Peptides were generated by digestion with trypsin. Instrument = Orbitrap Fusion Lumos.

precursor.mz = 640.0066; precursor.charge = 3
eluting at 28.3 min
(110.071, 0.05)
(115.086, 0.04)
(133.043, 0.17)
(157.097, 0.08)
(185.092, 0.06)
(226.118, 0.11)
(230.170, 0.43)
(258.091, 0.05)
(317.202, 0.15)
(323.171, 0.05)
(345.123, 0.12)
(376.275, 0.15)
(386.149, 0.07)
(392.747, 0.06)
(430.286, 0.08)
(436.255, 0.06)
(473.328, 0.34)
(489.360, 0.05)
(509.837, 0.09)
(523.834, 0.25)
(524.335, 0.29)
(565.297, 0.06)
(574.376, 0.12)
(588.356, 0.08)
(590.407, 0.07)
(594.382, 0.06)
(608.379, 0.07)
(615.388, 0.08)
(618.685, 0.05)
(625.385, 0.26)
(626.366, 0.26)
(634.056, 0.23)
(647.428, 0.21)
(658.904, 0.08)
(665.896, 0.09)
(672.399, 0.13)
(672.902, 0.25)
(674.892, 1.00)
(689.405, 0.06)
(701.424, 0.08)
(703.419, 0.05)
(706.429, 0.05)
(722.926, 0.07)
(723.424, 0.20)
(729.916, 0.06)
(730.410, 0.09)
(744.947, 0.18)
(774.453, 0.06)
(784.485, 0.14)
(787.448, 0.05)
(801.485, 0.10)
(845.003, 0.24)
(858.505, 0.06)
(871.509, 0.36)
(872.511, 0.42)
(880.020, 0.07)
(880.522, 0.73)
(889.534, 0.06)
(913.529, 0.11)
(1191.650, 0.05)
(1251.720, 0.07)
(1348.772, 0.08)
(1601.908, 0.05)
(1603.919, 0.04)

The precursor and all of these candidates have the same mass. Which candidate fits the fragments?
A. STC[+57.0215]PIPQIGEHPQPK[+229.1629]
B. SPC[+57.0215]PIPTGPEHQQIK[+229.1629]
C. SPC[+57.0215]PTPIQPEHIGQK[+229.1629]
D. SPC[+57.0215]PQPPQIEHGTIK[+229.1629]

D fits best. b and y ions that find a matching peak: 2 for A, 5 for B, 4 for C and 14 for D.

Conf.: 99%
Labelled peaks: 674.892 y10^2 | 230.170 tag ion | 626.366 y9^2 | 647.428 y4 | 133.043 immonium C(cam) | 376.275 y1 | 784.485 y5 | 345.123 b3 | 913.529 y6 | 730.410 y11-NH3^2 | 1348.772 y10 | 157.097 a2 | 590.407 y3 | 1251.720 y9 | 386.149 internal C[+57.0215]PQ | 565.297 internal PPQIE | 729.916 y11-H2O^2 | 185.092 b2 | 392.747 y5^2 | 436.255 internal PPQI | 787.448 y12^2 | 489.360 y2 | 323.171 internal PQP | 110.071 immonium H